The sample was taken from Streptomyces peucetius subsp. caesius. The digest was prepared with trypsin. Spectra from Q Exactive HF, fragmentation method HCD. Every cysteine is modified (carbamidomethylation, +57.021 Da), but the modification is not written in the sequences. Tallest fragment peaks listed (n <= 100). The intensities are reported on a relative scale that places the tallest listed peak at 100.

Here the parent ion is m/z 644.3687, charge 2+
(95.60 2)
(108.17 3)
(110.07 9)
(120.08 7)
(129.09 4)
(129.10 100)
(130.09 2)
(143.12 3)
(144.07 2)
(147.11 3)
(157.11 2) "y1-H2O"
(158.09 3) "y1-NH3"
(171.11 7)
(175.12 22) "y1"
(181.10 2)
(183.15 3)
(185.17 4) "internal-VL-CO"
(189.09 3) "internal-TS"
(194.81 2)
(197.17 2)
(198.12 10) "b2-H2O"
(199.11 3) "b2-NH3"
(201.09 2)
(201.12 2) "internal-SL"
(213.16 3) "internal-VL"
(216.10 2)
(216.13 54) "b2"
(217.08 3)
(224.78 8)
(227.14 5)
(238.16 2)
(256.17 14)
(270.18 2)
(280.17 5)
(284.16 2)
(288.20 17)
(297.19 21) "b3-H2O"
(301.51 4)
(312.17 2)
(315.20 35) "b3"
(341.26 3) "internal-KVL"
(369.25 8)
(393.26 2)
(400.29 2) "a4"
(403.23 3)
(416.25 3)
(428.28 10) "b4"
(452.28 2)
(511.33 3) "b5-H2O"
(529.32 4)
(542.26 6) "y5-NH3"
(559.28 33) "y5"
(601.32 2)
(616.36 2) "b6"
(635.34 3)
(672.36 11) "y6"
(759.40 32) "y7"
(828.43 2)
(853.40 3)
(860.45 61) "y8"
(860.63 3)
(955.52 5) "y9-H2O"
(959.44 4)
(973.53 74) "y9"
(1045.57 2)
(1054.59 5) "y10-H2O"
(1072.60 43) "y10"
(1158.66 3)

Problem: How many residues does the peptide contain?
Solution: It has 12 residues.

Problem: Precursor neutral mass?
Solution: The neutral mass is 1286.723 Da, from (m/z − 1.00728) × 2.

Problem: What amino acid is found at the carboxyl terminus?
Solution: R, that is, arginine.

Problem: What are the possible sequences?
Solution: SKVLTSLPTGER 99%

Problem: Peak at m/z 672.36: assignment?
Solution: m/z 672.36: y6, the last 6 residues (LPTGER), charge 1+.

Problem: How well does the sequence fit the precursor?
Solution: theoretical_mz=644.3670; error=+2.7 ppm.

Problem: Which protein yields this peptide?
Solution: Argininosuccinate synthase (argG, A0ABY6IEV7), residues 2 to 13.